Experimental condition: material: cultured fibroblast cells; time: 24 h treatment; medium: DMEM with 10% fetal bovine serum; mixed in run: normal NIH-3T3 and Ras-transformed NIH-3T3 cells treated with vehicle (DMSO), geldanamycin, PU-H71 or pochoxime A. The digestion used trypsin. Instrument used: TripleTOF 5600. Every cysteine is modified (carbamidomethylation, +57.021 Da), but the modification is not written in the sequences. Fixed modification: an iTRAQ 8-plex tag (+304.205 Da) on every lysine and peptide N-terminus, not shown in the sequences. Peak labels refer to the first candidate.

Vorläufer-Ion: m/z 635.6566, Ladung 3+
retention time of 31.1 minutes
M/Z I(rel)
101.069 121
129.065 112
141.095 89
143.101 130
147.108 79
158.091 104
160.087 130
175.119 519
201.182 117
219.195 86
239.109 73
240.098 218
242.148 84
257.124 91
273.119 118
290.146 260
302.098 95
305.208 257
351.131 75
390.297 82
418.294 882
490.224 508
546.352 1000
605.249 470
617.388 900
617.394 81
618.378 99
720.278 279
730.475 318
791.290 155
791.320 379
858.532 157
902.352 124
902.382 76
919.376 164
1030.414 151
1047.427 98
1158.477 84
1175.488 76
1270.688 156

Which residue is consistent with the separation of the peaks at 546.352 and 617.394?
Subtraction gives 71.042, which matches the residue mass of alanine (A) (71.037).

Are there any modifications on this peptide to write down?
Nope.

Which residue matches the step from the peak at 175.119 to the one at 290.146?
The residue mass of aspartate (D) is 115.027, which matches the gap of 115.027.

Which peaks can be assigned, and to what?
175.119 -> y1 +R; 290.146 -> y2 +D; 490.224 -> y4 +AE; 605.249 -> y5 +D; 720.278 -> y6 +D; 791.320 -> y7 +A; 919.376 -> y8 +Q; 1047.427 -> y9 +Q; 1175.488 -> y10 +Q; 418.294 -> b1 +I; 546.352 -> b2 +Q; 617.394 -> b3 +A; 730.475 -> b4 +L; 858.532 -> b5 +Q; 158.091 -> y1-NH3; 273.119 -> y2-NH3; 902.352 -> y8-NH3; 1030.414 -> y9-NH3; 1158.477 -> y10-NH3; 390.297 -> a1; 242.148 -> LQ internal; 257.124 -> QQ internal; 302.098 -> ADD internal; 101.069 -> imm. Q

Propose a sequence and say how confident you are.
IQALQQQADDAEDR
ID confidence: 99%